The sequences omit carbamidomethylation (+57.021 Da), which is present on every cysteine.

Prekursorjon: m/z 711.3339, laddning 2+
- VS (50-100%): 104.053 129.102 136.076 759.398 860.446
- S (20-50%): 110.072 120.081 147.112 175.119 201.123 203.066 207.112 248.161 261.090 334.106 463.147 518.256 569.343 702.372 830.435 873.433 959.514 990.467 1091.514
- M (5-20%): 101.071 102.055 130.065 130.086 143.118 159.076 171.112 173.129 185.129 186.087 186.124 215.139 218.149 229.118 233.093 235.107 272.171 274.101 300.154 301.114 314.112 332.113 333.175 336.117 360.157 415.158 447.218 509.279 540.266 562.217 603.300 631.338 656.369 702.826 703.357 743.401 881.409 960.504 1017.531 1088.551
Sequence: SDMEVTGALANDAK, probability 99%
Elemental formula: C57H96N16O24S; Monoisotopic mass: 1420.6504 Da; Bonds covered: 12 of 13; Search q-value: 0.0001
Peak assignments: y1 (147.11); y2 (218.15); y3 (333.18); y4 (447.22); y5 (518.26); y6 (631.34); y7 (702.37); y8 (759.40); y9 (860.45); y10 (959.51); y11 (1088.55); b2 (203.07); b3 (334.11); b4 (463.15); b5 (562.22); y1-18 (129.10); y1-17 (130.09); y2-17 (201.12); int(TG) (159.08); int(AL) (185.13); int(AN) (186.09); int(EV) (229.12); int(ME-28) (233.09); int(ME) (261.09); int(AND) (301.11); int(MEV) (360.16); imm E (102.06); imm M (104.05)

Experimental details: Enzyme: trypsin.